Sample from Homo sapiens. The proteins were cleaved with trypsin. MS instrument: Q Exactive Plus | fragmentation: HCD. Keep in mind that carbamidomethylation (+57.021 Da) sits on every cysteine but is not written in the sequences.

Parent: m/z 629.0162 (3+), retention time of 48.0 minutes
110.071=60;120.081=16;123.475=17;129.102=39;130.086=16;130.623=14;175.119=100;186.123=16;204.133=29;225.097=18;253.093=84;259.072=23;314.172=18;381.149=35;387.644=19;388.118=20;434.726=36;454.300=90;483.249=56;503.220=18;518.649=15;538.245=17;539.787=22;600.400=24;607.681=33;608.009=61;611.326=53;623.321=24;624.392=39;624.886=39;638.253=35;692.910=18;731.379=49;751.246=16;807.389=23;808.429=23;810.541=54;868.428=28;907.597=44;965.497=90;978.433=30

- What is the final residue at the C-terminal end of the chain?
  Lysine, symbol K.

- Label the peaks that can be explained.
  110.071: H immonium, 129.102: y1-H2O, 130.086: y1-NH3, 186.123: y2-H2O, 204.133: y2, 259.072: b2, 388.118: b3, 454.300: y9²⁺, 538.245: b9²⁺, 600.400: y6, 607.681: prec-CH4SO³⁺, 608.009: prec-CH4SO³⁺ iso1, 624.392: y12²⁺, 638.253: b5, 692.910: y13²⁺, 810.541: y8, 907.597: y9, 978.433: b8

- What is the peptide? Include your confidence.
  1) (-17.03)-QM(+15.99)ELHPDKPPILLVAGK (confidence 99%)

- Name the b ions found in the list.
  b2, b3, b5, b8 and b9.

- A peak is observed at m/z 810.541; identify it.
  m/z 810.541 is assigned as y8, that is, the last 8 residues (PILLVAGK), charge 1+.

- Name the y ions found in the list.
  y2, y6, y8, y9, y12 and y13.